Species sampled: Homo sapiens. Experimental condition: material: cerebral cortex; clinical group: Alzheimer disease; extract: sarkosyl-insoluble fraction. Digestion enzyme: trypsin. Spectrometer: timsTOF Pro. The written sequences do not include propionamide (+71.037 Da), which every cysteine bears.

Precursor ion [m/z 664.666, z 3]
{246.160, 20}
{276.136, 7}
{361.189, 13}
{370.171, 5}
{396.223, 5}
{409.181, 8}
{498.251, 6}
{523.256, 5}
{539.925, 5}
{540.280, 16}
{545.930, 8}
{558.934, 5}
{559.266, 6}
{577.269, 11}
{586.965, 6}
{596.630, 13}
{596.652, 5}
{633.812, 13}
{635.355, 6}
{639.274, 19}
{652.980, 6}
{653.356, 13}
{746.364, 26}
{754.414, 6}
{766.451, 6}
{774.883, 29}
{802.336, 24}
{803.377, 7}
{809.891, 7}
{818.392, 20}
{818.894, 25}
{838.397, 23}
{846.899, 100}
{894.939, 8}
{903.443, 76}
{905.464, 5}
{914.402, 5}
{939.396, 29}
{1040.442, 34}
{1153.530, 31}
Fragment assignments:
- y2, 246.160
- y3, 361.189
- y5, 639.274
- y6, 802.336
- y7, 939.396
- y8, 1040.442
- y9, 1153.530
- y9^2, 577.269
- y10^2, 633.812
- y12^2, 746.364
- y13^2, 774.883
- y14^2, 818.392
- y15^2, 846.899
- y16^2, 903.443
- y14-NH3^2, 809.891
- y15-NH3^2, 838.397
- y16-NH3^2, 894.939
- SGPQ internal, 370.171
- GPQL internal, 396.223
- y14^2 13C, 818.894
First choice: SVIGSGPQLLTHYYDDAR
Conf.: 99%
Not ruled out: none
Modified residues: none | Elemental formula: C88H134N24O29 | Matched intensity: 78% | Source protein: Long-chain-fatty-acid--CoA ligase 6 (ACSL6, Q9UKU0) | Precursor neutral mass: 1990.976 Da | Order not fixed by the main ion series: S1-V2, P7-Q8, Y14-D15, A17-R18